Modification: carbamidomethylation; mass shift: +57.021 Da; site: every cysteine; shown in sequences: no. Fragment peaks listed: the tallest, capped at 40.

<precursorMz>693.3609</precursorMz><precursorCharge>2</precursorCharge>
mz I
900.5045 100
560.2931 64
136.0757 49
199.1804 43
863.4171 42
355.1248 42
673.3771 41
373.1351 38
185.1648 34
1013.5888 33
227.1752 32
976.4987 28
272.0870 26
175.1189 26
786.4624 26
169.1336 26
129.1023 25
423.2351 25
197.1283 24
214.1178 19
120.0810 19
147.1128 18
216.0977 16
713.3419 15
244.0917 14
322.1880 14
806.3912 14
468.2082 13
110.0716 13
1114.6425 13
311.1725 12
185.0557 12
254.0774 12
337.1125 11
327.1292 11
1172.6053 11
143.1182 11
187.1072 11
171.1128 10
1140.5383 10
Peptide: [Acetyl]-DNTINLIHTFR
Probability: 85%
Runners-up: none close
PTMs: acetylation on the N-terminus | Molecular formula: C61H96N18O19 | Precursor mass error: -1.9 ppm | Share of listed intensity explained: 62% | Bond coverage: 9 of 10 | Source protein: Actin-related protein 2/3 complex subunit 2 (Arpc2, Q9CVB6) | Neutral mass: 1384.707 Da
Ion assignments:
900.5045: y7
560.2931: y4
199.1804: int(LI-CO)
355.1248: b3-H2O
673.3771: y5
373.1351: b3
1013.5888: y8
227.1752: int(LI)
272.0870: b2
175.1189: y1
786.4624: y6
423.2351: y3
120.0810: immonium F
216.0977: int(NT)
713.3419: b6
244.0917: a2
322.1880: y2
468.2082: b4-H2O
110.0716: immonium H
1114.6425: y9
254.0774: b2-H2O

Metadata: Organism of origin: Mus musculus. Experimental condition: material: whole brain lysate immunoprecipitate; treatment: anti-Gαo IP, GDP; dose: 100 µM nucleotide; extract: gel plug in-gel tryptic digest. Proteolysis: trypsin. The fragmentation method was HCD, and the measurements were made on Q Exactive Plus.